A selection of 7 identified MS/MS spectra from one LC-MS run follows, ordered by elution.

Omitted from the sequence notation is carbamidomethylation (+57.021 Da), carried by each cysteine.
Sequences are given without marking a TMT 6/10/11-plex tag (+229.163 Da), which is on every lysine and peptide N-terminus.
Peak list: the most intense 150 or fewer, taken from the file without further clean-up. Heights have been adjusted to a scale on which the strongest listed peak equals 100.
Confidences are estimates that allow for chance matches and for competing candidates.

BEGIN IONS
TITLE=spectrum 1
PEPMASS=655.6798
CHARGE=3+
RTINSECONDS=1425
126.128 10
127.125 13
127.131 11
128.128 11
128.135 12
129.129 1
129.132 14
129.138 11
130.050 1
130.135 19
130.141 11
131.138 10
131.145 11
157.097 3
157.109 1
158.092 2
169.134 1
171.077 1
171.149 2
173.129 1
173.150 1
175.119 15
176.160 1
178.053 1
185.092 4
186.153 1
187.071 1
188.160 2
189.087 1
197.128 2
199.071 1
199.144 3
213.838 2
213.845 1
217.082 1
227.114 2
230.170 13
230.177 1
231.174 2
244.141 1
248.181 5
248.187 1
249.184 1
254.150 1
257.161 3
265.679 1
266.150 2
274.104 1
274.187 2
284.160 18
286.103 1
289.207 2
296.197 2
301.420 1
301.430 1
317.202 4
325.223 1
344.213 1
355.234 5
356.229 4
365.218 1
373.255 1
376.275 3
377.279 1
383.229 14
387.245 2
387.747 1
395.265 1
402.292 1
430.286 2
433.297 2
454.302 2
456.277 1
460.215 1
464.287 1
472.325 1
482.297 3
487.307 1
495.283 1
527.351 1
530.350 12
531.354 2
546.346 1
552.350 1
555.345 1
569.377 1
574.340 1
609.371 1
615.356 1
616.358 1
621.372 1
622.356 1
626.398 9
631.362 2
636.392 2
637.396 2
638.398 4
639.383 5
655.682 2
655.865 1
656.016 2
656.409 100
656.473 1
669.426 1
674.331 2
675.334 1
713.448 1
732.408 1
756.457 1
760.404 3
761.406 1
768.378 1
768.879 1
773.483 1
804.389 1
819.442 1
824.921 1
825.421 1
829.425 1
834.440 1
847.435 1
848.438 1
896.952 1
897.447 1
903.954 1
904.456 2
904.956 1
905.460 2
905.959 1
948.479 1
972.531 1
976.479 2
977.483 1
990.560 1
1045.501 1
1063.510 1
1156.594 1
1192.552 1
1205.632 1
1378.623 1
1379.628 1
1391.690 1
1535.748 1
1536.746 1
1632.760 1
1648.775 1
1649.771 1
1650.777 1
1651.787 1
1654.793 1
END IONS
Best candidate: SLGSGESESESRPGK [very high]
Modifications: only the fixed ones; Theoretical neutral mass: 1964.0216 Da; Intensity explained: 45%; Protein: Regulator of G-protein signaling 14 (Rgs14, P97492)
Fragment assignments: tag reporter (126.128) | tag reporter (127.125) | tag reporter (127.131) | tag reporter (128.128) | tag reporter (128.135) | tag reporter (129.129) | tag reporter (129.132) | tag reporter (129.138) | tag reporter (130.135) | tag reporter (130.141) | tag reporter (131.138) | tag reporter (131.145) | intact tag (230.170) | intact tag M+1 (231.174) | y3++ (265.679) | internal SGE (274.104) | a1 (289.207) | b1 (317.202) | y1 (376.275) | y1 M+1 (377.279) | y5++ (387.245) | y5++ M+1 (387.747) | a2 (402.292) | b2 (430.286) | y2 (433.297) | internal SESR (460.215) | b3 (487.307) | y7++ (495.283) | y3 (530.350) | y3 M+1 (531.354) | a4 (546.346) | b4 (574.340) | b5 (631.362) | parent+++ (655.682) | parent+++ M+1 (656.016) | y4-NH3 (669.426) | a6 (732.408) | y5-NH3 (756.457) | b6 (760.404) | b6 M+1 (761.406) | y13++ (768.378) | y13++ M+1 (768.879) | y5 (773.483) | a7 (819.442) | y14++ (824.921) | y14++ M+1 (825.421) | b7-H2O (829.425) | b7 (847.435) | b7 M+1 (848.438) | a8 (948.479) | y7-NH3 (972.531) | b8 (976.479) | b8 M+1 (977.483) | b9-H2O (1045.501) | b9 (1063.510) | b10 (1192.552) | y9 (1205.632) | y11 (1391.690) | y13 (1535.748) | y13 M+1 (1536.746)

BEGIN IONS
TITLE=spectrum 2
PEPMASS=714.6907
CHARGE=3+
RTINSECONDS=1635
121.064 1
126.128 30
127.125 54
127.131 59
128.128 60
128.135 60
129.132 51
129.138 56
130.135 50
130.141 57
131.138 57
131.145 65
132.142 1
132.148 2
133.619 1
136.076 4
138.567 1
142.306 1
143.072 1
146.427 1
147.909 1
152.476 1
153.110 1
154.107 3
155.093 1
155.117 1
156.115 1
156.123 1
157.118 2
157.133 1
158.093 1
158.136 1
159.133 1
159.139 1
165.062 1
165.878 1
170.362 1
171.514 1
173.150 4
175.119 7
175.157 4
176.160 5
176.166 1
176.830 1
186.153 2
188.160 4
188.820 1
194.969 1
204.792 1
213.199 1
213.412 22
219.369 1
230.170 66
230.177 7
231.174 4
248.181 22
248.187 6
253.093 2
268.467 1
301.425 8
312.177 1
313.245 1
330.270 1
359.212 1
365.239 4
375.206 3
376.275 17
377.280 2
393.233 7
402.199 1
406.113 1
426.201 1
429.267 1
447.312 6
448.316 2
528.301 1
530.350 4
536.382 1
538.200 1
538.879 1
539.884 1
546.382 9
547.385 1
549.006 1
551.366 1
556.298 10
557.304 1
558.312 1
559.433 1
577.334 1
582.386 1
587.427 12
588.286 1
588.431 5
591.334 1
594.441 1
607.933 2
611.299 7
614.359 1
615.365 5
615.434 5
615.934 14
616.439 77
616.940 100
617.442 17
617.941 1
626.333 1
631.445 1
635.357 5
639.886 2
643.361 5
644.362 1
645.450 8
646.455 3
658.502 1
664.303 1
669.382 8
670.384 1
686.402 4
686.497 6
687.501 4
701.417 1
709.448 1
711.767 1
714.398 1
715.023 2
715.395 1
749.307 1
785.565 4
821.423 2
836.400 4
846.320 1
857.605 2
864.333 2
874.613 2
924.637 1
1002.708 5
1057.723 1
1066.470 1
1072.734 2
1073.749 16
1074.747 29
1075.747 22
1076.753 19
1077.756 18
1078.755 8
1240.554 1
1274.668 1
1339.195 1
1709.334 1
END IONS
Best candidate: YYLHDDREGEGSDK [high]
Modifications: only the fixed ones; Theoretical neutral mass: 2141.0431 Da; Intensity explained: 55%; Protein: Thyroid hormone receptor-associated protein 3 (Thrap3, Q569Z6)
Fragment assignments: tag reporter (126.128) | tag reporter (127.125) | tag reporter (127.131) | tag reporter (128.128) | tag reporter (128.135) | tag reporter (129.132) | tag reporter (129.138) | tag reporter (130.135) | tag reporter (130.141) | tag reporter (131.138) | tag reporter (131.145) | tag reporter M+1 (132.142) | tag reporter M+1 (132.148) | imm Y (136.076) | intact tag (230.170) | intact tag M+1 (231.174) | a1 (365.239) | y1 (376.275) | y1 M+1 (377.280) | b1 (393.233) | a2 (528.301) | b2 (556.298) | b2 M+1 (557.304) | b7-NH3++ (588.286) | y9++ (611.299) | y4 (635.357) | b3 (669.382) | b3 M+1 (670.384) | y6 (821.423)

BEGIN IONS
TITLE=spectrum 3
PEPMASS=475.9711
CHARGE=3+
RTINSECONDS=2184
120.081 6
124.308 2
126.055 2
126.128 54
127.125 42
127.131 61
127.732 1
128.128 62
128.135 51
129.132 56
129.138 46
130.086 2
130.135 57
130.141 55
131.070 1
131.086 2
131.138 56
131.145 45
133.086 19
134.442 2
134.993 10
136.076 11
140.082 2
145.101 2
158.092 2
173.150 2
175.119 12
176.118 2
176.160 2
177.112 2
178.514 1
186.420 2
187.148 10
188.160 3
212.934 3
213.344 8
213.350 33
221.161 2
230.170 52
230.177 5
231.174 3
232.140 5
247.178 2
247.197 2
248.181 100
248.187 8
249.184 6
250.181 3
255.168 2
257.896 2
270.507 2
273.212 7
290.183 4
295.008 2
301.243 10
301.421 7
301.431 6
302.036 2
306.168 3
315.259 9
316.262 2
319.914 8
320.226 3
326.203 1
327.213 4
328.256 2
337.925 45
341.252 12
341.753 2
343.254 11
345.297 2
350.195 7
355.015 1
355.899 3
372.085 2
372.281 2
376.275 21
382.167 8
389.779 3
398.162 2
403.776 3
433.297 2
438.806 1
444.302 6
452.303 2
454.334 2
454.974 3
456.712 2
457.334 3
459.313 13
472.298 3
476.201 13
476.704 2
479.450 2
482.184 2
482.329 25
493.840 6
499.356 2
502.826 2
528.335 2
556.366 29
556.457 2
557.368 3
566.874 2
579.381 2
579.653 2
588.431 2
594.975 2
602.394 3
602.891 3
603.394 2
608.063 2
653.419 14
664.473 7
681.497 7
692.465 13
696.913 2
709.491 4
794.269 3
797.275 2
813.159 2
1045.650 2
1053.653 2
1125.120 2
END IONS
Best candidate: IRPLPPM[Oxidation]K [high]
Modifications: oxidation on M7; Theoretical neutral mass: 1424.8943 Da; Intensity explained: 61%; Protein: Large ribosomal subunit protein uL2m (Mrpl2, Q9D773)
Fragment assignments: tag reporter (126.128) | tag reporter (127.125) | tag reporter (127.131) | tag reporter (128.128) | tag reporter (128.135) | tag reporter (129.132) | tag reporter (129.138) | tag reporter (130.135) | tag reporter (130.141) | tag reporter (131.138) | tag reporter (131.145) | intact tag (230.170) | intact tag M+1 (231.174) | b2++ (250.181) | a1 (315.259) | a1 M+1 (316.262) | b1 (343.254) | y1 (376.275) | b5++ (403.776) | b6++ (452.303) | y2-CH4SO (459.313) | b2-NH3 (482.329) | b2 (499.356) | y3-CH4SO (556.366) | y3-CH4SO M+1 (557.368) | b3-NH3 (579.381) | y4-CH4SO (653.419) | a4 (681.497) | b4-NH3 (692.465) | b4 (709.491)

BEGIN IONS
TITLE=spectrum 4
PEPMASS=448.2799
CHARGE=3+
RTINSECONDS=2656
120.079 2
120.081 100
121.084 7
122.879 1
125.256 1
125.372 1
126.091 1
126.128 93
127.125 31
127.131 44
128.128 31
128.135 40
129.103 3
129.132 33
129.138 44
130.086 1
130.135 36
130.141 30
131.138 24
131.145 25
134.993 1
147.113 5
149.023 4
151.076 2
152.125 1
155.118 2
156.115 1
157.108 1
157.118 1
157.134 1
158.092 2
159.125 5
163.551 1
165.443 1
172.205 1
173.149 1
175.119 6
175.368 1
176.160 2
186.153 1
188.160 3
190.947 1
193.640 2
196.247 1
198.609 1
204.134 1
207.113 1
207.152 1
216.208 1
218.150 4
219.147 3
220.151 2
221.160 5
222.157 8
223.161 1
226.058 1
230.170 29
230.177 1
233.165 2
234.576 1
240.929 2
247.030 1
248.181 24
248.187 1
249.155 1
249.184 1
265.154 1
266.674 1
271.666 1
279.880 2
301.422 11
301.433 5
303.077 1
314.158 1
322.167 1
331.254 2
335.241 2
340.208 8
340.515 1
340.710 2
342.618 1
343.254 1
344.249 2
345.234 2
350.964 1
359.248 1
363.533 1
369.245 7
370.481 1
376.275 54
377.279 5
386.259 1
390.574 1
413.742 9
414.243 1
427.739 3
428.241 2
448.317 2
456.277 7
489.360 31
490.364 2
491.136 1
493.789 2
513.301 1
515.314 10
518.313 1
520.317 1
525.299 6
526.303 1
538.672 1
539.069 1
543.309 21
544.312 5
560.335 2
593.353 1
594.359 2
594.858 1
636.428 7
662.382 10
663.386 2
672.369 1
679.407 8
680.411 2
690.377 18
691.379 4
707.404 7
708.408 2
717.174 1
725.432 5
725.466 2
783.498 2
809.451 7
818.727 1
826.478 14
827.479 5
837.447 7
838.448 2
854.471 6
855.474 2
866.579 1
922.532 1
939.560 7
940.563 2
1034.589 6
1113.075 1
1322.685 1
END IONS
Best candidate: RSSFFIK [high]
Modifications: only the fixed ones; Theoretical neutral mass: 1341.8175 Da; Intensity explained: 75%; Protein: Protein 4.1 (Epb41, P48193)
Fragment assignments: imm F (120.081) | imm F M+1 (121.084) | tag reporter (126.128) | tag reporter (127.125) | tag reporter (127.131) | tag reporter (128.128) | tag reporter (128.135) | tag reporter (129.132) | tag reporter (129.138) | tag reporter (130.135) | tag reporter (130.141) | tag reporter (131.138) | tag reporter (131.145) | b1++ (193.640) | intact tag (230.170) | b3-H2O++ (271.666) | y1-NH3 (359.248) | y1 (376.275) | y1 M+1 (377.279) | b5++ (427.739) | b5++ M+1 (428.241) | b2-NH3 (456.277) | y2 (489.360) | y2 M+1 (490.364) | b3-NH3 (543.309) | b3-NH3 M+1 (544.312) | b3 (560.335) | y3 (636.428) | a4 (679.407) | a4 M+1 (680.411) | b4-NH3 (690.377) | b4-NH3 M+1 (691.379) | b4 (707.404) | b4 M+1 (708.408) | y4 (783.498) | a5 (826.478) | a5 M+1 (827.479) | b5-NH3 (837.447) | b5-NH3 M+1 (838.448) | b5 (854.471) | b5 M+1 (855.474)

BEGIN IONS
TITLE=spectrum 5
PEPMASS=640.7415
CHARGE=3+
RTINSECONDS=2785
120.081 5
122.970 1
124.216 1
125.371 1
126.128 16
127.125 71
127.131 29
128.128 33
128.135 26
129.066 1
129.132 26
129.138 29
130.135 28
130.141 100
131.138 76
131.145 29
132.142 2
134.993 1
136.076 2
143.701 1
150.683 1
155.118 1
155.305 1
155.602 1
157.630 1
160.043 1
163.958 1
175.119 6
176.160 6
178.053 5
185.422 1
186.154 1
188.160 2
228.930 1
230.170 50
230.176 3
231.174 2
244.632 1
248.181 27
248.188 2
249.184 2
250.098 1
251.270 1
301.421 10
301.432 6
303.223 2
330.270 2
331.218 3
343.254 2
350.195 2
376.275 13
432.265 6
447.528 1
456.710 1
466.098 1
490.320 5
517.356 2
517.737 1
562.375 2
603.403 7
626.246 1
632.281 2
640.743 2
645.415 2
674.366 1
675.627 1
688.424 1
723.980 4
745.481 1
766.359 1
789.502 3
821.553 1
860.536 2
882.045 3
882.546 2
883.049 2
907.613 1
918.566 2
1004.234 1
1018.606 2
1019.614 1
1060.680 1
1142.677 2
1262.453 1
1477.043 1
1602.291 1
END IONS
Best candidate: TTIKTGASVLNK [very high]
Modifications: only the fixed ones; Theoretical neutral mass: 1919.2024 Da; Intensity explained: 80%; Protein: ATP-dependent RNA helicase DDX1 (Ddx1, Q91VR5)
Fragment assignments: tag reporter (126.128) | tag reporter (127.125) | tag reporter (127.131) | tag reporter (128.128) | tag reporter (128.135) | tag reporter (129.132) | tag reporter (129.138) | tag reporter (130.135) | tag reporter (130.141) | tag reporter (131.138) | tag reporter (131.145) | tag reporter M+1 (132.142) | intact tag (230.170) | intact tag M+1 (231.174) | a1 (303.223) | b1 (331.218) | y1 (376.275) | b2 (432.265) | y2 (490.320) | a3 (517.356) | y3 (603.403) | parent+++ (640.743) | y5 (789.502) | y6 (860.536) | y8 (1018.606) | y8 M+1 (1019.614) | b6 (1060.680)

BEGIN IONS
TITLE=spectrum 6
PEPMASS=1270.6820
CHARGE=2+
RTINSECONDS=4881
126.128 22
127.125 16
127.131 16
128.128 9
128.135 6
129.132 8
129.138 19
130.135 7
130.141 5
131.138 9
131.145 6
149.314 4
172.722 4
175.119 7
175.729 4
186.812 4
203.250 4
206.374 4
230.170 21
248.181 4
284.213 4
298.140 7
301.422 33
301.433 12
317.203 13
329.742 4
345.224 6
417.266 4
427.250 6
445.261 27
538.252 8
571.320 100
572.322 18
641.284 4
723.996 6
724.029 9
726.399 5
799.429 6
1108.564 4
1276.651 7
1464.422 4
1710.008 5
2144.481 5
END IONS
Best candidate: SQPPSPGLIASPAPPDLDPEAVR [high]
Modifications: only the fixed ones; Theoretical neutral mass: 2539.3485 Da; Intensity explained: 76%; Protein: Rootletin (Crocc, Q8CJ40)
Fragment assignments: tag reporter (126.128) | tag reporter (127.125) | tag reporter (127.131) | tag reporter (128.128) | tag reporter (128.135) | tag reporter (129.132) | tag reporter (129.138) | tag reporter (130.135) | tag reporter (130.141) | tag reporter (131.138) | tag reporter (131.145) | y1 (175.119) | intact tag (230.170) | internal PEA (298.140) | b1 (317.203) | y3 (345.224) | a2 (417.266) | b2-H2O (427.250) | b2 (445.261) | internal PPDLD (538.252) | y5 (571.320) | y5 M+1 (572.322) | b5 (726.399) | y7 (799.429) | y10 (1108.564) | y12 (1276.651)

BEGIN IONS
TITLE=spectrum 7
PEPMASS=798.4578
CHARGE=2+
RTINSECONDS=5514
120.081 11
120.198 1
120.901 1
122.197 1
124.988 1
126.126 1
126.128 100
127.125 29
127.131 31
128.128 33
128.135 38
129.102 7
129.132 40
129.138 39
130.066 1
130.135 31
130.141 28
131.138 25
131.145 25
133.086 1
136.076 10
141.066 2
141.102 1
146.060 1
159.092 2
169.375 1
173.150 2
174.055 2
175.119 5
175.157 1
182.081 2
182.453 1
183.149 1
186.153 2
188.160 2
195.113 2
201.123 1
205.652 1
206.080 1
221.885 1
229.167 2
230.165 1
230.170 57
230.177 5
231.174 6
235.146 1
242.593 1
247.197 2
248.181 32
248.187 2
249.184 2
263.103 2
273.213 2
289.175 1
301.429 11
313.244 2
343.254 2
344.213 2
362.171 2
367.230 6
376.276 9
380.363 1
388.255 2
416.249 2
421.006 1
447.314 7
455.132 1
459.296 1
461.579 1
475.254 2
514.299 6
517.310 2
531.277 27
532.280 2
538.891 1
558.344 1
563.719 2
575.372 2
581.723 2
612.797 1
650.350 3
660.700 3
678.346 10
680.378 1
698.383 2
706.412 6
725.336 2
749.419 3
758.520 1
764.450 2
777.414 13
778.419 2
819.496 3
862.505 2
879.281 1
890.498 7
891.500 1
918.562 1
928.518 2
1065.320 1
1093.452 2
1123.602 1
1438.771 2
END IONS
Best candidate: WDFVIMQAK [very high]
Modifications: only the fixed ones; Theoretical neutral mass: 1594.8947 Da; Intensity explained: 77%; Protein: Regulator of G-protein signaling 9 (Rgs9, O54828)
Fragment assignments: imm F (120.081) | tag reporter (126.126) | tag reporter (126.128) | tag reporter (127.125) | tag reporter (127.131) | tag reporter (128.128) | tag reporter (128.135) | tag reporter (129.132) | tag reporter (129.138) | tag reporter (130.135) | tag reporter (130.141) | tag reporter (131.138) | tag reporter (131.145) | imm W (159.092) | intact tag (230.170) | intact tag M+1 (231.174) | internal DFV (362.171) | y1 (376.276) | a1 (388.255) | b1 (416.249) | y2 (447.314) | internal DFVI (475.254) | b2 (531.277) | b2 M+1 (532.280) | y3-NH3 (558.344) | y3 (575.372) | a3 (650.350) | b3 (678.346) | y4 (706.412) | a4 (749.419) | b4 (777.414) | b4 M+1 (778.419) | y5 (819.496) | a5 (862.505) | b5 (890.498) | b5 M+1 (891.500) | y6 (918.562)

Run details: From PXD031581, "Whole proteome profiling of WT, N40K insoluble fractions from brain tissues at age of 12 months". The sample was obtained from Mus musculus. Sample conditions: run type: fraction series; material: hippocampus; time: 12 months of age; extract: RIPA-insoluble fraction (8 M urea, 2% SDS); tmt mix: wild type and N40K transgenic; fraction: 34. Digestion: trypsin. Instrument used: Q Exactive HF. Fragmentation used: HCD.